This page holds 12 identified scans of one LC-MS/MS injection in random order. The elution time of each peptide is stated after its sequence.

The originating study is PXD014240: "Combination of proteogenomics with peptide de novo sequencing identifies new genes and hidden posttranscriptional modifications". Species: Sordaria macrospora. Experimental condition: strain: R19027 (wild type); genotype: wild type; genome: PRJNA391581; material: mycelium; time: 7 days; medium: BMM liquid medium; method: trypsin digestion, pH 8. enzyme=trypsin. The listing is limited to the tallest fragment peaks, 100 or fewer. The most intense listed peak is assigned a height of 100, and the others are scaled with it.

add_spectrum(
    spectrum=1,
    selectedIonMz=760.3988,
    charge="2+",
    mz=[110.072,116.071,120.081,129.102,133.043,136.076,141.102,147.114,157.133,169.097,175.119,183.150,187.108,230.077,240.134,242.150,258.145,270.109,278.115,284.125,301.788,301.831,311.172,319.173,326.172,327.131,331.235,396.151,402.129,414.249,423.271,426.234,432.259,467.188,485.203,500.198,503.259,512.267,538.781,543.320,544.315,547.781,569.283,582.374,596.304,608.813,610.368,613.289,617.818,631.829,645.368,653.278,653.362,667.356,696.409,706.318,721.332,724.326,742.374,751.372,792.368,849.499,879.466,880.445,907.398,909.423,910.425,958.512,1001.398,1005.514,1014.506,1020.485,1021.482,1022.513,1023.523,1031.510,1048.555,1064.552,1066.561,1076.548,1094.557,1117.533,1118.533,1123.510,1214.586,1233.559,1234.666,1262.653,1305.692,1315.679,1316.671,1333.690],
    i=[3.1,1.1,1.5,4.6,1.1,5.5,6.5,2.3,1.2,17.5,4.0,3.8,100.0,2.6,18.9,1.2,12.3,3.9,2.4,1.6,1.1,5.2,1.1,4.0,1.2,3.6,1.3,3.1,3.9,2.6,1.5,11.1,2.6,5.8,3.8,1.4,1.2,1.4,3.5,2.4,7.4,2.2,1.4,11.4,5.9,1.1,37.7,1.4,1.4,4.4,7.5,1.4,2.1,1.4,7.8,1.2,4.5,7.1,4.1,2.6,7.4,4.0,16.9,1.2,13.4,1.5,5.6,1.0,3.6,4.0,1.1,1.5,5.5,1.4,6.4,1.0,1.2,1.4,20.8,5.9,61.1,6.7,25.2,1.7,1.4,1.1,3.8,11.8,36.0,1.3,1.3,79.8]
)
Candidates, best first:
- RLGSPVPGDGSAPAAPA (confidence 99%)
Marked peaks: y2-H2O at 169.097, y2 at 187.108, int(GDG) at 230.077, y3-H2O at 240.134, y3 at 258.145, int(PGD) at 270.109, y4-H2O at 311.172, int(PGDG) at 327.131, b4 at 414.249, y5 at 426.234, b11-H2O++ at 503.259, b11++ at 512.267, b12-H2O++ at 538.781, b12++ at 547.781, a6 at 582.374, b13++ at 596.304, b6 at 610.368, b14++ at 631.829, b15++ at 667.356, b9 at 879.466, y11 at 910.425, b11-H2O at 1005.514, b11 at 1023.523, a12 at 1066.561, b12-H2O at 1076.548, b12 at 1094.557, b14 at 1262.653, a15 at 1305.692, b15-H2O at 1315.679, b15-NH3 at 1316.671, b15 at 1333.690
Retention time: 36.0 min

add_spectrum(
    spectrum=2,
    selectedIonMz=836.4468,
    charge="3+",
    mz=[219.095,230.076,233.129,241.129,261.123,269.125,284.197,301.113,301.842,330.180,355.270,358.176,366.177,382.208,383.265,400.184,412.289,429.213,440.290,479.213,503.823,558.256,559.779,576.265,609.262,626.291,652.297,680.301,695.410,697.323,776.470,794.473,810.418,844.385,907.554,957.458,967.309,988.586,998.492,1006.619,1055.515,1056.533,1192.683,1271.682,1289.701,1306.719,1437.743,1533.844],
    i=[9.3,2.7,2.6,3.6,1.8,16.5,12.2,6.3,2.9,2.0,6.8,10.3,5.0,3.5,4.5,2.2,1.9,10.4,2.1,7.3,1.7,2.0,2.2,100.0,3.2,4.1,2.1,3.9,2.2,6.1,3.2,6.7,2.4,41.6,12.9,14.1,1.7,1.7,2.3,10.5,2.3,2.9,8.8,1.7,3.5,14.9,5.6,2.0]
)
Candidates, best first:
- LGLVGPGTVLVADNMILPGNPPYAE (confidence 99%)
Marked peaks: y2 at 219.095, int(DN) at 230.076, int(PY-CO) at 233.129, int(PY) at 261.123, int(PGN) at 269.125, b3 at 284.197, int(ADN) at 301.113, a4 at 355.270, int(PPY) at 358.176, int(PGNP) at 366.177, int(LPGN) at 382.208, b4 at 383.265, int(VADN) at 400.184, a5 at 412.289, int(PPYA) at 429.213, b5 at 440.290, y4 at 479.213, y5-H2O at 558.256, y5 at 576.265, int(PGNPPY) at 626.291, b8 at 695.410, b9-H2O at 776.470, b9 at 794.473, y8 at 844.385, b10 at 907.554, y9 at 957.458, b11 at 1006.619, b13 at 1192.683, b14-NH3 at 1289.701, b14 at 1306.719, b16-NH3 at 1533.844
Retention time: 117.4 min

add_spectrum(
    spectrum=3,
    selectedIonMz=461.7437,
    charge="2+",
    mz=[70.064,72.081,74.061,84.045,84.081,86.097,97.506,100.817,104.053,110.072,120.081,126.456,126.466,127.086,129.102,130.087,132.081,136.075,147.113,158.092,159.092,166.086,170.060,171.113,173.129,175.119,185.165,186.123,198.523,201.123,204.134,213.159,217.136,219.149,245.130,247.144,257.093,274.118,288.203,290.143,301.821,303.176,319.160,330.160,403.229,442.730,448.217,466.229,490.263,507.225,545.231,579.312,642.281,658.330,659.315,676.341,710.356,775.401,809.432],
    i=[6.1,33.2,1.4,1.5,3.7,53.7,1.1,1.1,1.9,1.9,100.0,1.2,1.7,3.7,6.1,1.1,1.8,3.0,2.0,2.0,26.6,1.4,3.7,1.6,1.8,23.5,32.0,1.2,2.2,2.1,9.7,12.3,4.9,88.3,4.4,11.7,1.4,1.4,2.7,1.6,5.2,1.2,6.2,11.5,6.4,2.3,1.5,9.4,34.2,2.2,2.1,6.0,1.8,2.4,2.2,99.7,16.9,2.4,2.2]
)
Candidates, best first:
- FVWSLDR (confidence 99%)
Marked peaks: imm V at 72.081, imm L/I at 86.097, imm F at 120.081, y1-NH3 at 158.092, imm W at 159.092, int(SL-CO) at 173.129, y1 at 175.119, int(SL) at 201.123, a2 at 219.149, b2 at 247.144, int(WS) at 274.118, y2 at 290.143, y5-NH3++ at 330.160, y3 at 403.229, y4 at 490.263, y5-H2O at 658.330, y5-NH3 at 659.315, y5 at 676.341, y6 at 775.401
Retention time: 53.0 min

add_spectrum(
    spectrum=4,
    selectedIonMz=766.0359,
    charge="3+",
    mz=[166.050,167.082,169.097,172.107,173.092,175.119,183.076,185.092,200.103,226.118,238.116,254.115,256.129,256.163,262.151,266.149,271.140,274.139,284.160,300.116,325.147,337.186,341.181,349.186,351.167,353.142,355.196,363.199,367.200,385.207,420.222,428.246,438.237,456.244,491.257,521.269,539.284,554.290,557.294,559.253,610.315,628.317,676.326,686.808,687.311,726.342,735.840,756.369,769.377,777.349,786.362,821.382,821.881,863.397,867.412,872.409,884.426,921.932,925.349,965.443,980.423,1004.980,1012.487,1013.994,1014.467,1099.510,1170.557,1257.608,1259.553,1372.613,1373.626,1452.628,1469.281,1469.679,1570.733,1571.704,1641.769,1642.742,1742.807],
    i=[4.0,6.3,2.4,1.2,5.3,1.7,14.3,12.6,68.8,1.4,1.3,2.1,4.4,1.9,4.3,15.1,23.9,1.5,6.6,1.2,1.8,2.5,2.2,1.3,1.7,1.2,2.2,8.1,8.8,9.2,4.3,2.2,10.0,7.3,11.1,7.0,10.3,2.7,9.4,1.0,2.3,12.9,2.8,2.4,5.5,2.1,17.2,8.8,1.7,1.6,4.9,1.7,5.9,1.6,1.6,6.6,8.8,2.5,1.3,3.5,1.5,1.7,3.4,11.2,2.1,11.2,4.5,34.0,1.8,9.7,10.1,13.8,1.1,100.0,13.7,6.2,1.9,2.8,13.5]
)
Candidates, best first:
- AQAPSVTATPN[Deamidated]SASQQQHQTSR (confidence 99%)
Marked peaks: int(PS-H2O) at 167.082, int(AP) at 169.097, a2 at 172.107, int(TA) at 173.092, y1 at 175.119, b2-NH3 at 183.076, int(PS) at 185.092, b2 at 200.103, int(APS-H2O) at 238.116, b3-NH3 at 254.115, int(APS) at 256.129, y2 at 262.151, int(PSV-H2O) at 266.149, b3 at 271.140, int(TAT) at 274.139, int(PSV) at 284.160, int(PN[Deamidated]S) at 300.116, b4-NH3 at 351.167, int(APSV) at 355.196, y3 at 363.199, int(PSVT) at 385.207, int(PSVTA) at 456.244, y4 at 491.257, b6 at 554.290, int(PSVTAT) at 557.294, y5-H2O at 610.315, y5 at 628.317, y12++ at 686.808, y13-H2O++ at 726.342, y6 at 756.369, y14-NH3++ at 777.349, y15++ at 821.382, y16-NH3++ at 863.397, y7-NH3 at 867.412, y7 at 884.426, y19-NH3++ at 1004.980, y8 at 1012.487, y9 at 1099.510, y10 at 1170.557, y11 at 1257.608, y12 at 1372.613, y12 isotope at 1373.626, y13-NH3 at 1452.628, y13 at 1469.679, y14 at 1570.733, y15 at 1641.769, y16 at 1742.807
Retention time: 15.0 min

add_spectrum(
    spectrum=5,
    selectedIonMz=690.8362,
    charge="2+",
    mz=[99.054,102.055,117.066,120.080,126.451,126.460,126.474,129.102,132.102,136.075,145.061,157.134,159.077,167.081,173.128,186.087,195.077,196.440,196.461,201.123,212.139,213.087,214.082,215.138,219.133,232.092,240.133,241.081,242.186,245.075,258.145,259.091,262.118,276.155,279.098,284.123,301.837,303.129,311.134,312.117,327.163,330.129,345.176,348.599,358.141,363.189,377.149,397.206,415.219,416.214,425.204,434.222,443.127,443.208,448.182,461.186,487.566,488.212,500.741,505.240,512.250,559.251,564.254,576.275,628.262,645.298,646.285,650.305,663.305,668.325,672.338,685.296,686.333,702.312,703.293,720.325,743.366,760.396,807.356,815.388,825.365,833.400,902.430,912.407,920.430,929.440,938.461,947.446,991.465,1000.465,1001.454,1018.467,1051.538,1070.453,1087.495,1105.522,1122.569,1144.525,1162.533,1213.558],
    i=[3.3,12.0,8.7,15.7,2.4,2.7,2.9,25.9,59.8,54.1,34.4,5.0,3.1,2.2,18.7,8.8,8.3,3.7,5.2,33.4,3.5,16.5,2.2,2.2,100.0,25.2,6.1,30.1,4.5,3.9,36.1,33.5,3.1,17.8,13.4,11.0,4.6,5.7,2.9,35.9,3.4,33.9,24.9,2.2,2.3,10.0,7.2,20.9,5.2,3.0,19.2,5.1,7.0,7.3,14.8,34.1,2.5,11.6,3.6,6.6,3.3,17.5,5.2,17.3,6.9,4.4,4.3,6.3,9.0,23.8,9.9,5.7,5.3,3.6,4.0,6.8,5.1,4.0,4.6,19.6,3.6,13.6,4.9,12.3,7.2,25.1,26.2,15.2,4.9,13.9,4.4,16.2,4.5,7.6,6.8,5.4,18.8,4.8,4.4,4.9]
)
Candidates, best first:
- EEALKDFNASGSL (confidence 99%)
Marked peaks: a1 at 102.055, int(SG-CO) at 117.066, imm F at 120.080, y1 at 132.102, int(SG) at 145.061, int(AS) at 159.077, int(NA) at 186.087, y2-H2O at 201.123, int(SGS-H2O) at 214.082, y2 at 219.133, int(SGS) at 232.092, b2-H2O at 241.081, int(LK) at 242.186, y3-H2O at 258.145, b2 at 259.091, int(FN) at 262.118, y3 at 276.155, int(ASGS) at 303.129, b3-H2O at 312.117, b3 at 330.129, y4-H2O at 345.176, y4 at 363.189, a4 at 415.219, y5-H2O at 416.214, b4-H2O at 425.204, y5 at 434.222, b4 at 443.208, int(DFNA) at 448.182, b9-H2O++ at 500.741, int(KDFN) at 505.240, b6-H2O at 668.325, b6 at 686.333, b7-H2O at 815.388, b7 at 833.400, b8-H2O at 929.440, y9 at 938.461, b8 at 947.446, b9-H2O at 1000.465, b9-NH3 at 1001.454, b9 at 1018.467, y10 at 1051.538, b10-H2O at 1087.495, b10 at 1105.522, y11 at 1122.569, b11-H2O at 1144.525, b11 at 1162.533
Retention time: 46.9 min

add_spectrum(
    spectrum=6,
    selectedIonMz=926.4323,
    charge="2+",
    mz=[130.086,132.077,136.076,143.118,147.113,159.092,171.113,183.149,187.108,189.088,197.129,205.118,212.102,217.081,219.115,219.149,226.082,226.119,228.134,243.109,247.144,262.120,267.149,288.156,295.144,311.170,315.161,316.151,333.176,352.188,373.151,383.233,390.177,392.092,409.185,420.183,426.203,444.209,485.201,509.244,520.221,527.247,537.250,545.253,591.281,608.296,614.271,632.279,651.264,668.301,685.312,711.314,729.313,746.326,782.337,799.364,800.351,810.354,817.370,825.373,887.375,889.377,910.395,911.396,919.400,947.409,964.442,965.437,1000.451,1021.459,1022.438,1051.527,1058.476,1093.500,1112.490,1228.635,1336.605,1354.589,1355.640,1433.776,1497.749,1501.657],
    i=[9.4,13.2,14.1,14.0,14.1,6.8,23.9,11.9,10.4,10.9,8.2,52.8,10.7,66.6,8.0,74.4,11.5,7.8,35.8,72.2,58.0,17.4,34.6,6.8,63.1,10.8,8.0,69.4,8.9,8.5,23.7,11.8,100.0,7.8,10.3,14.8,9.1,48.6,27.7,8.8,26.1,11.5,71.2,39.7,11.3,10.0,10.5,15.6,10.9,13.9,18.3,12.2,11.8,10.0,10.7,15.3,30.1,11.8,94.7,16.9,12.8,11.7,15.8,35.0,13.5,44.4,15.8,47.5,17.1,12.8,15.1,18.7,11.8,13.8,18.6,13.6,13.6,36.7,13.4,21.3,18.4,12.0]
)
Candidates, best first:
- TDVQTSNAFFNQFFVS (confidence 99%)
Marked peaks: y2-H2O at 187.108, a2 at 189.088, y2 at 205.118, b2 at 217.081, a3 at 288.156, b3 at 316.151, y3 at 352.188, int(FNQ) at 390.177, int(FFN) at 409.185, b4-H2O at 426.203, b4 at 444.209, b5-H2O at 527.247, int(FFNQ) at 537.250, b5 at 545.253, b6-H2O at 614.271, b6 at 632.279, b7-NH3 at 729.313, b7 at 746.326, b8-H2O at 799.364, b8-NH3 at 800.351, b8 at 817.370, b9-NH3 at 947.409, b9 at 964.442, b10-H2O at 1093.500, b12-NH3 at 1336.605
Retention time: 101.8 min

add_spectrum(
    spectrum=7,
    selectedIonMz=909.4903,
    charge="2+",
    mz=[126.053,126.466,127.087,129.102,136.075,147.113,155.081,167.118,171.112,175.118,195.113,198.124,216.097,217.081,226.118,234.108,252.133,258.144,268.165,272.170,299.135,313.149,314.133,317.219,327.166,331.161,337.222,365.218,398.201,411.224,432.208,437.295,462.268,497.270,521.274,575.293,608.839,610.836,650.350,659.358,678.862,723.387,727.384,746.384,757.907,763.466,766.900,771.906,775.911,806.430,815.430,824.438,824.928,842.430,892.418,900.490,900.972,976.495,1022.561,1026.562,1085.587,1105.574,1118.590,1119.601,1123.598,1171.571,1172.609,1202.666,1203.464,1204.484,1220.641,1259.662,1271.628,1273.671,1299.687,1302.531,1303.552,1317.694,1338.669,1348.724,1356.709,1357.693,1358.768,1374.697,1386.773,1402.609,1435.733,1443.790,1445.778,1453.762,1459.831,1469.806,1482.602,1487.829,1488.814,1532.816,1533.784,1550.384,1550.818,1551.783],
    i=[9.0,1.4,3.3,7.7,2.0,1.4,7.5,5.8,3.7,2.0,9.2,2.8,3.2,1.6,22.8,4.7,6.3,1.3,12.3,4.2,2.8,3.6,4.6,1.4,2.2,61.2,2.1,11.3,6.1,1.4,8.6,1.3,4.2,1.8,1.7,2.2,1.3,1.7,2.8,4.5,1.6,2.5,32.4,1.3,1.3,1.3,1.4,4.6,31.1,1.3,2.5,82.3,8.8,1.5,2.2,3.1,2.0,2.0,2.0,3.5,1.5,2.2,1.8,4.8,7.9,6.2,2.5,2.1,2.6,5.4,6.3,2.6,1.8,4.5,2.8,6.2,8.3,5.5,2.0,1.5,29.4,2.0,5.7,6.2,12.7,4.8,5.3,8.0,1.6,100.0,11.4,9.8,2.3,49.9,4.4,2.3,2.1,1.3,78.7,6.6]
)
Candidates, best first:
- LGPPPPSSSRPSLLTPQS (confidence 99%)
Marked peaks: int(GP-CO) at 127.087, int(GP) at 155.081, int(PP-CO) at 167.118, b2 at 171.112, int(PP) at 195.113, int(PQ-CO) at 198.124, y2-H2O at 216.097, y2-NH3 at 217.081, int(PQ) at 226.118, y2 at 234.108, int(GPP) at 252.133, b3 at 268.165, y3-H2O at 313.149, y3-NH3 at 314.133, int(TPQ) at 327.166, y3 at 331.161, a4 at 337.222, b4 at 365.218, y4 at 432.208, b5 at 462.268, y13++ at 678.862, y14++ at 727.384, y15-H2O++ at 766.900, y15++ at 775.911, y16-H2O++ at 815.430, y16++ at 824.438, precursor-H2O++ at 900.490, precursor-NH3++ at 900.972, y10 at 1085.587, y12 at 1259.662, y13 at 1356.709, a14 at 1358.768, b14 at 1386.773, y14 at 1453.762, a15 at 1459.831, b15-H2O at 1469.806, b15 at 1487.829, y15-H2O at 1532.816, y15-NH3 at 1533.784, y15 at 1550.818
Retention time: 49.7 min

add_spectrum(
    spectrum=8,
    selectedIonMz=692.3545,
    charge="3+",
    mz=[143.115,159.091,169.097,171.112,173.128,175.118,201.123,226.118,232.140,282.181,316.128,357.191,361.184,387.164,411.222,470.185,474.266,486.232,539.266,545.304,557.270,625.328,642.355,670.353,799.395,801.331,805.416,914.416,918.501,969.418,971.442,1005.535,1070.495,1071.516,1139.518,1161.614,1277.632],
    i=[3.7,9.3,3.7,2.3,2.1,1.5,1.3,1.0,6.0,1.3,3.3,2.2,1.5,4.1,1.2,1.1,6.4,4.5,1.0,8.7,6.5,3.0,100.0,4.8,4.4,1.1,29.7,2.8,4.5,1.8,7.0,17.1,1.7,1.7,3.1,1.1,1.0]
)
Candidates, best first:
- AVWEALEN[Deamidated]GVSLYPALEGR (confidence 99%)
Marked peaks: imm W at 159.091, int(PA) at 169.097, b2 at 171.112, int(SL-CO) at 173.128, y1 at 175.118, int(SL) at 201.123, y2 at 232.140, int(PAL) at 282.181, int(WE) at 316.128, b3 at 357.191, y3 at 361.184, int(WEA) at 387.164, int(PALE) at 411.222, y4 at 474.266, b4 at 486.232, b5-H2O at 539.266, y5 at 545.304, b5 at 557.270, y6-NH3 at 625.328, y6 at 642.355, b6 at 670.353, b7 at 799.395, y7 at 805.416, b8 at 914.416, y8 at 918.501, b9 at 971.442, y9 at 1005.535, y11 at 1161.614
Retention time: 91.0 min

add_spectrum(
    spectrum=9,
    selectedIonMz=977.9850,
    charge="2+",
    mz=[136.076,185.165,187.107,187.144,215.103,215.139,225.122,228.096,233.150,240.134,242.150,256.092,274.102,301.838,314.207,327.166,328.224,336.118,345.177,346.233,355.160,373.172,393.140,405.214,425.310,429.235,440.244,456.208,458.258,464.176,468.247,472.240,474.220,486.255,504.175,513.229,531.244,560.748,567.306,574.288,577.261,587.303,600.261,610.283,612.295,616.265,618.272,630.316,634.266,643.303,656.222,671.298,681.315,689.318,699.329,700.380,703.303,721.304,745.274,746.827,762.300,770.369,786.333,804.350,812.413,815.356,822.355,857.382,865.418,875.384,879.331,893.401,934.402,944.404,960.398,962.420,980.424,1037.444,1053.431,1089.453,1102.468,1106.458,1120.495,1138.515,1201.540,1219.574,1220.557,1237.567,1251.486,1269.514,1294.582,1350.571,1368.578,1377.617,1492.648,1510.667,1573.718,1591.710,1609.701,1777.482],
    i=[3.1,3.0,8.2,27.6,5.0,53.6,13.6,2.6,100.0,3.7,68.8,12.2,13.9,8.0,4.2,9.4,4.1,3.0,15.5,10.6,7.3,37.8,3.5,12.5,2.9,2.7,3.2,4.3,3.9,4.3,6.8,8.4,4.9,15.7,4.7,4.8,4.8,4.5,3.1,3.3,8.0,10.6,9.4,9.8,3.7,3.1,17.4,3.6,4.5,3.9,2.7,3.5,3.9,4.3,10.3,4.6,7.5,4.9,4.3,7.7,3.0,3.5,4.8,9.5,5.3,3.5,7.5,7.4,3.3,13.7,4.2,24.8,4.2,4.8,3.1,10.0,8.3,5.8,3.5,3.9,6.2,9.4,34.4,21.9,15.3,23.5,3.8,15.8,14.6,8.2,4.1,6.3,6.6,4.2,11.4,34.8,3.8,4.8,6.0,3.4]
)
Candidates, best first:
- IQYGDGSTASGTVGTDVITL (confidence 99%)
Marked peaks: imm Y at 136.076, int(DV-CO) at 187.107, int(DV) at 215.103, y2-H2O at 215.139, b2-NH3 at 225.122, y2 at 233.150, b2 at 242.150, int(GTD-H2O) at 256.092, int(GTD) at 274.102, int(VIT) at 314.207, y3-H2O at 328.224, int(YGD) at 336.118, int(SGTV) at 345.177, y3 at 346.233, int(VGTD) at 373.172, int(YGDG) at 393.140, b3 at 405.214, int(TDVI) at 429.235, int(QYGD) at 464.176, b5 at 577.261, b6-H2O at 616.265, y7-H2O at 700.380, b7-H2O at 703.303, b7 at 721.304, b8-H2O at 804.350, b8 at 822.355, b9-H2O at 875.384, b9 at 893.401, b10-H2O at 962.420, b10 at 980.424, b11 at 1037.444, b12-H2O at 1120.495, b12 at 1138.515, b13-H2O at 1219.574, b13-NH3 at 1220.557, b13 at 1237.567, b14 at 1294.582, b15-H2O at 1377.617, b16-H2O at 1492.648, b16 at 1510.667, b17-H2O at 1591.710
Retention time: 77.8 min

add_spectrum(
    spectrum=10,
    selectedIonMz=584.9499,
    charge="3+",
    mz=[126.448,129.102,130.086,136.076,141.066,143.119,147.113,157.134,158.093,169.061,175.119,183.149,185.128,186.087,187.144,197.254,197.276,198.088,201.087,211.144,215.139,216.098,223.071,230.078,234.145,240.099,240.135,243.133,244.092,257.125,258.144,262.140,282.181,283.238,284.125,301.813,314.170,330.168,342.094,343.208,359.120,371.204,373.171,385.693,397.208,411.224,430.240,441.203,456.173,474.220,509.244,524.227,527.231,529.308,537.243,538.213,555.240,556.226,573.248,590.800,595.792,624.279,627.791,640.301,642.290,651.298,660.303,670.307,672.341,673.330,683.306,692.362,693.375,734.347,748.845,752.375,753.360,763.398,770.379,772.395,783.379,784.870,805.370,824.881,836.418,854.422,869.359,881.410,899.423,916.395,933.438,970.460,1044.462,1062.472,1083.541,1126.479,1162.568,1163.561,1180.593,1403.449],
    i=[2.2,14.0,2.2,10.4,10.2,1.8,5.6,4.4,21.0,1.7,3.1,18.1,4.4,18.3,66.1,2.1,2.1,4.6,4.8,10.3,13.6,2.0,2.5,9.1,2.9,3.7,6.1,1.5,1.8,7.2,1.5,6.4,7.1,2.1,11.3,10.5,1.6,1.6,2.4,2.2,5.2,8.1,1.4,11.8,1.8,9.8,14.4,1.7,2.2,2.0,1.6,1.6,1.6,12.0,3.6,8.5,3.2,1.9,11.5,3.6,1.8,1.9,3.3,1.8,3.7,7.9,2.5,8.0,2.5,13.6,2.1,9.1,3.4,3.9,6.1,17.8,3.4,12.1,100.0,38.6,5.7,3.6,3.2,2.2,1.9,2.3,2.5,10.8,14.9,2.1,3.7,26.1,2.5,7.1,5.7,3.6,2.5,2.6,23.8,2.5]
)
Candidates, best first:
- TLN[Deamidated]NEPLAEPSNTHSK (confidence 90%)
- TLNN[Deamidated]EPLAEPSNTHSK (confidence 5%)
Positional isomers that this scan does not fully resolve.
Marked peaks, taking the likeliest candidate: y1-H2O at 129.102, y1-NH3 at 130.086, y1 at 147.113, int(LA-CO) at 157.134, int(PL-CO) at 183.149, int(LA) at 185.128, a2 at 187.144, int(NT-H2O) at 198.088, int(AE) at 201.087, int(PL) at 211.144, b2 at 215.139, int(NT) at 216.098, int(N[Deamidated]N) at 230.078, y2 at 234.145, int(NE) at 244.092, int(PLA) at 282.181, int(LAE) at 314.170, b3 at 330.168, int(N[Deamidated]NE) at 359.120, y3 at 371.204, y7++ at 385.693, int(EPLA) at 411.224, y8-H2O++ at 441.203, int(N[Deamidated]NEP) at 456.173, int(PSNTH) at 537.243, b5-H2O at 555.240, b5-NH3 at 556.226, b5 at 573.248, y11++ at 590.800, b6 at 670.307, y6 at 673.330, y7-H2O at 752.375, y7-NH3 at 753.360, y7 at 770.379, b7 at 783.379, b8-H2O at 836.418, b8 at 854.422, y8-H2O at 881.410, y8 at 899.423, y9 at 970.460, y10 at 1083.541, y11-NH3 at 1163.561, y11 at 1180.593
Retention time: 18.9 min

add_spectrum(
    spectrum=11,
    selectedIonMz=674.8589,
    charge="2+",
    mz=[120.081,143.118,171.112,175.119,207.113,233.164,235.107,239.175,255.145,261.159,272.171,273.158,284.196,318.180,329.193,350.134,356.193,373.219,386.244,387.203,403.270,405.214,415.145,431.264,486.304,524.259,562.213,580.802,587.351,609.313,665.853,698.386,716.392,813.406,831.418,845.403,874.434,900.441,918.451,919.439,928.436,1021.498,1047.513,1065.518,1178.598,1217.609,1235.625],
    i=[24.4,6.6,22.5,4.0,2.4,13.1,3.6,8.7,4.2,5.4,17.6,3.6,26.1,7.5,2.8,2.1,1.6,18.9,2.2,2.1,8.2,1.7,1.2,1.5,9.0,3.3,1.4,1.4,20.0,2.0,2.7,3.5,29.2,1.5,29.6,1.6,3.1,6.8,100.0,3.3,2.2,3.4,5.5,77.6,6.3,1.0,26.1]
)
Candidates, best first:
- IGLFSDETITPR (confidence 99%)
Marked peaks: imm F at 120.081, a2 at 143.118, b2 at 171.112, y1 at 175.119, int(FS-CO) at 207.113, int(LF-CO) at 233.164, int(FS) at 235.107, y2-NH3 at 255.145, int(LF) at 261.159, y2 at 272.171, b3 at 284.196, int(GLF) at 318.180, int(FSD) at 350.134, y3-NH3 at 356.193, y3 at 373.219, a4 at 403.270, int(GLFS) at 405.214, b4 at 431.264, y4 at 486.304, y9-H2O++ at 524.259, y10-H2O++ at 580.802, y5 at 587.351, y11-H2O++ at 609.313, precursor-H2O++ at 665.853, y6-H2O at 698.386, y6 at 716.392, y7-H2O at 813.406, y7 at 831.418, b8-H2O at 845.403, y8-H2O at 900.441, y8 at 918.451, y9-H2O at 1047.513, y9 at 1065.518, y10 at 1178.598, y11-H2O at 1217.609, y11 at 1235.625
Retention time: 60.2 min

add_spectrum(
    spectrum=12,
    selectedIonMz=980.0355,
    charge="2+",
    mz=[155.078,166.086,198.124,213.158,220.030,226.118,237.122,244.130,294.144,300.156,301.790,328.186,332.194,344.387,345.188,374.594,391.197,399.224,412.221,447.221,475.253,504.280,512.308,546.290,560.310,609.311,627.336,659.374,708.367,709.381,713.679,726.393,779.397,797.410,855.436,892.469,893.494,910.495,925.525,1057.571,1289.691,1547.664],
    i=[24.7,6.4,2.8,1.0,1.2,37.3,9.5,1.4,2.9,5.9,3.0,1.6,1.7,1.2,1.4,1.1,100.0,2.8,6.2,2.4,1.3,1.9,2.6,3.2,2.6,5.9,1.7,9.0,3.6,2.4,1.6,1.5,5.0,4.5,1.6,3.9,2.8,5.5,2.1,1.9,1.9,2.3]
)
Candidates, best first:
- VLDALFPSVQGGTVAIPGAF (confidence 99%)
Marked peaks: y1 at 166.086, b2 at 213.158, int(PGA) at 226.118, y2 at 237.122, y3 at 294.144, int(LDA) at 300.156, b3 at 328.186, int(ALF) at 332.194, y4 at 391.197, b4 at 399.224, int(PSVQ) at 412.221, int(DALF) at 447.221, y5 at 504.280, b5 at 512.308, b6 at 659.374
Retention time: 117.1 min